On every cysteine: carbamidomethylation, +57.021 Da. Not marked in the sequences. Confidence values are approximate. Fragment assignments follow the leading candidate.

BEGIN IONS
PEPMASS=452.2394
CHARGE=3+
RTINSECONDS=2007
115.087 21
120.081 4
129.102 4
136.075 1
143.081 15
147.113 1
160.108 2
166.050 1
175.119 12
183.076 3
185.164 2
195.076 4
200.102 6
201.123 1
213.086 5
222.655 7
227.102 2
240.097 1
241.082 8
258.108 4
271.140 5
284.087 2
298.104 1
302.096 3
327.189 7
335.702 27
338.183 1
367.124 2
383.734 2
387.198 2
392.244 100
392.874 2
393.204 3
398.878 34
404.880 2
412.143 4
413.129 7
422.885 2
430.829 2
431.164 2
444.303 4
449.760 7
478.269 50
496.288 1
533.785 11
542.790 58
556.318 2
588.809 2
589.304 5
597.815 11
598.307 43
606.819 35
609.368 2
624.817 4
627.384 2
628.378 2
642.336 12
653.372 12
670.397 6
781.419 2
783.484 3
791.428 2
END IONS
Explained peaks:
175.119	y1
444.303	y3
222.655	y3(2+)
670.397	y5
335.702	y5(2+)
783.484	y6
392.244	y6(2+)
449.760	y7(2+)
478.269	y8(2+)
542.790	y9(2+)
606.819	y10(2+)
404.880	y10(3+)
642.336	y11(2+)
143.081	b2
271.140	b3
556.318	y4-NH3
653.372	y5-NH3
327.189	y5-NH3(2+)
383.734	y6-NH3(2+)
533.785	y9-H2O(2+)
597.815	y10-H2O(2+)
598.307	y10-NH3(2+)
115.087	a2
200.102	int AQ
227.102	int PE
240.097	int QE-H2O
258.108	int QE
284.087	int EGD-H2O
302.096	int EGD
496.288	int PELR
Top hit: AAQEGDLPELRR
Assignment confidence: 99%
Molecular formula: C56H95N19O20
Mass error: -2.7 ppm
Cleavages seen: 9 of 11
From protein: G patch domain and ankyrin repeat-containing protein 1 (GPANK1, O95872)
Location: 111-122
Species: Homo sapiens
Neutral mass: 1353.696 Da

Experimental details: The sample was prepared from Homo sapiens. Digest: trypsin. Dissociation method: HCD.